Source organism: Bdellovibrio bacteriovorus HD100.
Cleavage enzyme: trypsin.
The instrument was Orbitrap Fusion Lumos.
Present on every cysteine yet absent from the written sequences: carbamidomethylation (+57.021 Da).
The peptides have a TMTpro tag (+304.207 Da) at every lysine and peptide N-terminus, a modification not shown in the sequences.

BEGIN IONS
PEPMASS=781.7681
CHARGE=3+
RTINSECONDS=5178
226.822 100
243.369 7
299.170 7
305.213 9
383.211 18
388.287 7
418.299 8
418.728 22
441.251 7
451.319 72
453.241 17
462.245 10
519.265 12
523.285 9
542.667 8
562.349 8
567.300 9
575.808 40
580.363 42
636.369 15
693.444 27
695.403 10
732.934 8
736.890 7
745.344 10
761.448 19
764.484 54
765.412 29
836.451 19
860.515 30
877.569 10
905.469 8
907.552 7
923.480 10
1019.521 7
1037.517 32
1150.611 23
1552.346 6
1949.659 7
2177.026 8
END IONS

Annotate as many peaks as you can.
299.170 [internal-GQI], 305.213 [cleaved tag], 451.319 [y1+], 523.285 [b2+], 562.349 [y2-H2O+], 580.363 [y2+], 636.369 [b3+], 693.444 [y3+], 764.484 [y4+], 765.412 [b4+], 836.451 [b5+], 877.569 [y5+], 905.469 [b6-H2O+], 923.480 [b6+], 1019.521 [b7-H2O+], 1037.517 [b7+], 1150.611 [b8+]

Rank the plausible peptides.
MSIEASNLMGQIALEK
Estimated probability: 0.99
Other contenders: none

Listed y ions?
y1, y2, y3, y4 and y5.